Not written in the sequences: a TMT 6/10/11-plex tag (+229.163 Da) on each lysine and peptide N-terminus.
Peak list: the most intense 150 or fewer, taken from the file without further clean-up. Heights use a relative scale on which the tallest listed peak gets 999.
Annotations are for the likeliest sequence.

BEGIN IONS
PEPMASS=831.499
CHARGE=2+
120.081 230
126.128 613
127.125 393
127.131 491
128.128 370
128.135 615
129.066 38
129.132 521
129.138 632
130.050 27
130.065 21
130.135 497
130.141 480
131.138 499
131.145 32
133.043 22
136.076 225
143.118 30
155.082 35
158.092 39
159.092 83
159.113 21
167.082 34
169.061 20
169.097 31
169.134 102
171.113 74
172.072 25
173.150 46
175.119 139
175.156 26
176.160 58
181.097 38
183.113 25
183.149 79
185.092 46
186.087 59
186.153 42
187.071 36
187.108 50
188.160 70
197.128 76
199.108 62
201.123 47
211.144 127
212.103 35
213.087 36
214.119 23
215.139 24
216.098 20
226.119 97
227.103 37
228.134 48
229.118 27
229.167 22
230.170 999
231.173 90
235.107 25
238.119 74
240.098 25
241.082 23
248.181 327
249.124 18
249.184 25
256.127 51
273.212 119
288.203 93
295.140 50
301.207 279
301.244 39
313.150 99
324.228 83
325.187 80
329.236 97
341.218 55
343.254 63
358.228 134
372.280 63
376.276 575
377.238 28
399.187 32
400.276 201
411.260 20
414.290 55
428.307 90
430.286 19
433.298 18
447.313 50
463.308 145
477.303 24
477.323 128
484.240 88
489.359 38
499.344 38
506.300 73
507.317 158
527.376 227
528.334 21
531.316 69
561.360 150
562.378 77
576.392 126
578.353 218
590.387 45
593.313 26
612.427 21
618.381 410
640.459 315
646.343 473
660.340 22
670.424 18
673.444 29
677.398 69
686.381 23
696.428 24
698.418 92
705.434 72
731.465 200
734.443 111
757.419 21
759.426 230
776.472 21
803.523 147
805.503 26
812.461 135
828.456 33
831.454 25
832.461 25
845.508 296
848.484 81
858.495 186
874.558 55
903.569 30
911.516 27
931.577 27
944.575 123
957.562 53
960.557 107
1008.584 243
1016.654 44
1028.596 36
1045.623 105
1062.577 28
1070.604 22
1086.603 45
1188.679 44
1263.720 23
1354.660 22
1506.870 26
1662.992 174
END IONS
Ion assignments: y1 376.276; y2 463.308; y3 562.378; y4 677.398; y5 776.472; b1 329.236; b2 428.307; b3 527.376; a1 301.244; tag ion 230.170; reporter ion 126.128; reporter ion 127.125; reporter ion 127.131; reporter ion 128.128; reporter ion 128.135; reporter ion 129.132; reporter ion 129.138; reporter ion 130.135; reporter ion 130.141; reporter ion 131.138; reporter ion 131.145; tag ion M+1 231.173
Leading candidate: VVVEQTVDVSK selected as M+1
Estimated confidence: moderate
Neutral mass: 1660.983 Da (M+1 peak)

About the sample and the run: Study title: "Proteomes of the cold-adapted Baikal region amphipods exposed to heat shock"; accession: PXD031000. Sample details: organism: Eulimnogammarus cyaneus; material: whole body; mixed conditions: heat shock (24.6 °C, 24 h), control 6 °C before and after exposition, pooled reference. Digest: trypsin. Note that the instrument was Q Exactive. These are deconvoluted peaks, so an ion of higher charge, the precursor included, can appear at its 1+ m/z.